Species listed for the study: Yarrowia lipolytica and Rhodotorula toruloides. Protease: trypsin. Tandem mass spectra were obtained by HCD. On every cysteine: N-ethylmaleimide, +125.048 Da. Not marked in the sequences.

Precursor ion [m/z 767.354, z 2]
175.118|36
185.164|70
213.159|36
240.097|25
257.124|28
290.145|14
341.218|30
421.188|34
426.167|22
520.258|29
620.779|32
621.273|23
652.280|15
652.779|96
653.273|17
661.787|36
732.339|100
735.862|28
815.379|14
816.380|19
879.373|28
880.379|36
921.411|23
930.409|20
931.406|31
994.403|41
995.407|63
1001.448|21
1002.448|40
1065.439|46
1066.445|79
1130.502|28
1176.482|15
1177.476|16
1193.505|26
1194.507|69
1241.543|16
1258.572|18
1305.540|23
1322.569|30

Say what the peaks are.
175.118 is y1 +R; 290.145 is y2 +D; 421.188 is y3 +M; 520.258 is y4 +V; 732.339 is y6 +PD; 879.373 is y7 +M[+15.9949]; 994.403 is y8 +D; 1065.439 is y9 +A; 1193.505 is y10 +Q; 213.159 is b2 +IV; 341.218 is b3 +Q; 815.379 is y7-CH4SO; 1176.482 is y10-NH3; 652.280 is y11-H2O++; 185.164 is a2; 1177.476 is y10-NH3 13C

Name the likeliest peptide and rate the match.
IVQQADM[+15.9949]PDVMDR
ID confidence: firm

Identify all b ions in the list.
b2 and b3.

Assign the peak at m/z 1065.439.
m/z 1065.439 is due to y9, that is, the last 9 residues (ADMPDVMDR), charge 1+.

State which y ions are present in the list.
y1, y2, y3, y4, y6, y7, y8, y9 and y10.

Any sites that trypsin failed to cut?
Missed cleavages: none.